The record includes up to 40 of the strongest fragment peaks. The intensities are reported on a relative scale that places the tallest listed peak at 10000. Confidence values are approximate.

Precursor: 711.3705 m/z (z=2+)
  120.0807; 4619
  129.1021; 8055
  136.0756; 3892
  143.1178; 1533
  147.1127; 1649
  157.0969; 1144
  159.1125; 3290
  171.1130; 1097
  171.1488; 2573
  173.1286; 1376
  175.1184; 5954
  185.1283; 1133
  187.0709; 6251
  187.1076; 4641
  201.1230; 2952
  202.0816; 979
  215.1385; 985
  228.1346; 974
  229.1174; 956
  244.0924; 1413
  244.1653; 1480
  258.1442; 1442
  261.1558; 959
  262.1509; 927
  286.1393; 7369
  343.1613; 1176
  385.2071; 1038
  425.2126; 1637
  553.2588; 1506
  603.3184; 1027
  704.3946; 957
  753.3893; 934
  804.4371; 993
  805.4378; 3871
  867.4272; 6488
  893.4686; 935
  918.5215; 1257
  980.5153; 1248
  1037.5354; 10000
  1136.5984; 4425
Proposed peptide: GEVVGINSQIYSR (confidence 0.99)
Elemental formula: C61H100N18O21
Theoretical neutral mass: 1420.7310 Da
Mass error: -3.2 ppm
Matched intensity: 66%
Backbone bonds with an ion: 9 of 12
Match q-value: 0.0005
Observed mass: 1420.726 Da
Residues whose order the peaks leave open: G1-E2, S8-I10
Assignments:
  120.0807; 4619 unknown
  129.1021; 8055 internal VG-CO
  136.0756; 3892 Y immonium
  143.1178; 1533 internal GI-CO
  147.1127; 1649 unknown
  157.0969; 1144 internal VG
  159.1125; 3290 unknown
  171.1130; 1097 internal GI
  171.1488; 2573 unknown
  173.1286; 1376 unknown
  175.1184; 5954 y1
  185.1283; 1133 unknown
  187.0709; 6251 b2
  187.1076; 4641 unknown
  201.1230; 2952 internal EV-CO
  202.0816; 979 internal NS
  215.1385; 985 unknown
  228.1346; 974 internal IN
  229.1174; 956 internal EV
  244.0924; 1413 unknown
  244.1653; 1480 unknown
  258.1442; 1442 a3
  261.1558; 959 unknown
  262.1509; 927 y2
  286.1393; 7369 b3
  343.1613; 1176 unknown
  385.2071; 1038 b4
  425.2126; 1637 y3
  553.2588; 1506 unknown
  603.3184; 1027 unknown
  704.3946; 957 unknown
  753.3893; 934 y6
  804.4371; 993 unknown
  805.4378; 3871 unknown
  867.4272; 6488 y7
  893.4686; 935 unknown
  918.5215; 1257 unknown
  980.5153; 1248 y8
  1037.5354; 10000 y9
  1136.5984; 4425 y10

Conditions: Enzyme: trypsin. Spectrometer: Q Exactive HF.